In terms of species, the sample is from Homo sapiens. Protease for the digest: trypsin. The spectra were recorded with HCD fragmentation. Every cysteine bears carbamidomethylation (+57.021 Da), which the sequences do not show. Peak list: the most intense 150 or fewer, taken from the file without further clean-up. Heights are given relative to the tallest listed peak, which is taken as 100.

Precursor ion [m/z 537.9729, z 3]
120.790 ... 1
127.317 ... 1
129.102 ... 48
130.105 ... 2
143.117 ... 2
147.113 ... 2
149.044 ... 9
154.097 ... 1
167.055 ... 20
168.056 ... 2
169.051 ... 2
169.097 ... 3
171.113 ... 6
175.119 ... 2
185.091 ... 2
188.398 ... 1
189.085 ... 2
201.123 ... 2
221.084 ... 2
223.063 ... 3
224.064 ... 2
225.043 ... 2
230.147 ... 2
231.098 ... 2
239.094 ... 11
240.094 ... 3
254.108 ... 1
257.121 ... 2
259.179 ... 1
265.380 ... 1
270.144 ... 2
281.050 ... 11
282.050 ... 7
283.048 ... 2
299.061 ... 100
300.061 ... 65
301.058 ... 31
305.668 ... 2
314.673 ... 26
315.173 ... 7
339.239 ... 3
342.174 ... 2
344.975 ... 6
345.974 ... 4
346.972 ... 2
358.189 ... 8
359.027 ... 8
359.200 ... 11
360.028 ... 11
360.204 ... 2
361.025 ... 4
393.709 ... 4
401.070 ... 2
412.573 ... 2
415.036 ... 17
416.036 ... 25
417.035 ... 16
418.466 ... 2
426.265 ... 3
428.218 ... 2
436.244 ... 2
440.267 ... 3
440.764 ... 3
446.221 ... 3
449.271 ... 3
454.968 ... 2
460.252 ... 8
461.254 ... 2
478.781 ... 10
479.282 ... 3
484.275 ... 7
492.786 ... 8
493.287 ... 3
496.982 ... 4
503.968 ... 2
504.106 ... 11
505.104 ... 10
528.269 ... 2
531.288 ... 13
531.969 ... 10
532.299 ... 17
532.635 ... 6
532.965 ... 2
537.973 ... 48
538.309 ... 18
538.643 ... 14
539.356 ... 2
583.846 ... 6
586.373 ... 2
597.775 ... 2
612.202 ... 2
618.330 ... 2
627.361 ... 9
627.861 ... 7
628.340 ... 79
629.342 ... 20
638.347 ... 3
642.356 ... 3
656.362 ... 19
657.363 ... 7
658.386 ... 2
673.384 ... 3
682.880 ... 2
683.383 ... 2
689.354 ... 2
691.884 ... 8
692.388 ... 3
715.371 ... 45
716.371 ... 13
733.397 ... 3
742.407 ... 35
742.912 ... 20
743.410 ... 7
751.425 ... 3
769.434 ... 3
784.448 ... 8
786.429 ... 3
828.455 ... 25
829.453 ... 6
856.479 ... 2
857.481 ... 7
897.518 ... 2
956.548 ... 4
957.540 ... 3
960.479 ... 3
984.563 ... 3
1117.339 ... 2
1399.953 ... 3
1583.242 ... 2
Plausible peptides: {"KTESPIKLSPATPSR": 0.99}
Calculated monoisotopic mass: 1610.8992 Da; Precursor mass error: -1.4 ppm; Share of listed intensity explained: 53%; Observed mass: 1610.897 Da
Peak assignments: 175.119: y1 | 359.200: y3 | 460.252: y4 | 531.288: y5 | 628.340: y6 | 314.673: y6(2+) | 715.371: y7 | 358.189: y7(2+) | 828.455: y8 | 956.548: y9 | 478.781: y9(2+) | 583.846: y11(2+) | 691.884: y13(2+) | 742.407: y14(2+) | 230.147: b2 | 446.221: b4 | 656.362: b6 | 784.448: b7 | 449.271: b8(2+) | 984.563: b9 | 492.786: b9(2+) | 627.361: b12(2+) | 342.174: y3-NH3 | 305.668: y6-H2O(2+) | 682.880: y13-H2O(2+) | 733.397: y14-H2O(2+) | 428.218: b4-H2O | 638.347: b6-H2O | 440.267: b8-H2O(2+) | 484.275: b9-NH3(2+) | 531.969: parent-H2O(3+) | 532.299: parent-NH3(3+) | 537.973: parent(3+) | 169.097: internal-PA | 185.091: internal-SP | 201.123: internal-LS | 231.098: internal-TE | 270.144: internal-PAT | 339.239: internal-PIK | 539.356: internal-PIKLS | 315.173: y6(2+) iso1 | 360.204: y3 iso1 | 440.764: b8-H2O(2+) iso1 | 461.254: y4 iso1 | 479.282: y9(2+) iso1 | 493.287: b9(2+) iso1 | 532.635: parent-NH3(3+) iso1 | 532.965: parent-NH3(3+) iso2 | 538.309: parent(3+) iso1 | 538.643: parent(3+) iso2 | 627.861: b12(2+) iso1 | 629.342: y6 iso1 | 657.363: b6 iso1 | 683.383: y13-H2O(2+) iso1 | 692.388: y13(2+) iso1 | 716.371: y7 iso1 | 742.912: y14(2+) iso1 | 743.410: y14(2+) iso2 | 829.453: y8 iso1